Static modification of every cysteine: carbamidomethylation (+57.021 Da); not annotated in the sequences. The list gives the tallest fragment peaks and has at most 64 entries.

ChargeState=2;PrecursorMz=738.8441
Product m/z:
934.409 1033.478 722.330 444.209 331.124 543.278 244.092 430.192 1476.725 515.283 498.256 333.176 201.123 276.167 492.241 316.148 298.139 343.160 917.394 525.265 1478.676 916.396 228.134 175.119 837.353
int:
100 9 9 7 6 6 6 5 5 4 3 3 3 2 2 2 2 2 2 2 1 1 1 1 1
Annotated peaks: 175.119 y1 +R | 276.167 y2 +T | 492.241 y4 +SE | 722.330 y6 +TE | 837.353 y7 +D | 934.409 y8 +P | 1033.478 y9 +V | 201.123 b2 +LS | 316.148 b3 +D | 444.209 b4 +Q | 543.278 b5 +V | 916.396 y8-H2O | 298.139 b3-H2O | 525.265 b5-H2O | 515.283 a5 | 228.134 int. QV | 244.092 int. DQ | 331.124 int. SDQ | 343.160 int. DQV | 430.192 int. SDQV
First choice: LSDQVPDTESETR
Confidence: 99%
Could also be: none
Modified residues: none | Theoretical neutral mass: 1475.6740 Da | Precursor error: -0.2 ppm | Cleavages seen: 9 of 12 | Protein match: Complement C3 (C3, P01024) | Position in protein: 967-979 | Measured neutral mass: 1475.674 Da | Residues the ladder does not order: L1-S2, T8-E9, S10-E11

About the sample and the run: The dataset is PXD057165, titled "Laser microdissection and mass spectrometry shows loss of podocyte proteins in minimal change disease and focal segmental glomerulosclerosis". The sample was sourced from Homo sapiens. The protein sample was treated with trypsin for digestion. The experiment used Q Exactive as its mass spectrometer.